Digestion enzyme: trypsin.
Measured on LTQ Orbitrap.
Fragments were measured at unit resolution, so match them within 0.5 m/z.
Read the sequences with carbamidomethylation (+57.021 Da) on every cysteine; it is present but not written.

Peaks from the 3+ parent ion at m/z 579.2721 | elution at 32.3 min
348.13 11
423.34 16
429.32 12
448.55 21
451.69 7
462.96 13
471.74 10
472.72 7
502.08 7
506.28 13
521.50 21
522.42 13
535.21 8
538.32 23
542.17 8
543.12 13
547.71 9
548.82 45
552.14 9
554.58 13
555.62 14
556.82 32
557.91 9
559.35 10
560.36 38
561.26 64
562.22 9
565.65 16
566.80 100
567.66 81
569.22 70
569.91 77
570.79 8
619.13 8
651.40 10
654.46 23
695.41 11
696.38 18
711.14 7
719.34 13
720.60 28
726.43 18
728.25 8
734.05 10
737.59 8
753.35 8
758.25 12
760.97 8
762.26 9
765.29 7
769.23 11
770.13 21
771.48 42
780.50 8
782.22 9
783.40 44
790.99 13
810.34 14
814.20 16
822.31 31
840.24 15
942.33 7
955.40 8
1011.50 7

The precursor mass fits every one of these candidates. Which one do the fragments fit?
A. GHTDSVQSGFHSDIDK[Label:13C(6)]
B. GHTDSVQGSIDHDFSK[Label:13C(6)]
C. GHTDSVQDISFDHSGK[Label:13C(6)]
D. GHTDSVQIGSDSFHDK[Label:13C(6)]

C, which is GHTDSVQDISFDHSGK[Label:13C(6)]. Matched b and y ions: 7 for A, 9 for B, 11 for C and 9 for D.

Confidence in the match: 0.99
Annotated peaks: y8^2+ = 448.55, y9^2+ = 506.28, y15^3+ = 560.36, y6 = 696.38, b13^2+ or y13^2+ = 720.60, y7-18 = 765.29, y14^2+ = 771.48, y7 = 783.40, b8 or y15^2+ = 840.24, y9 = 1011.50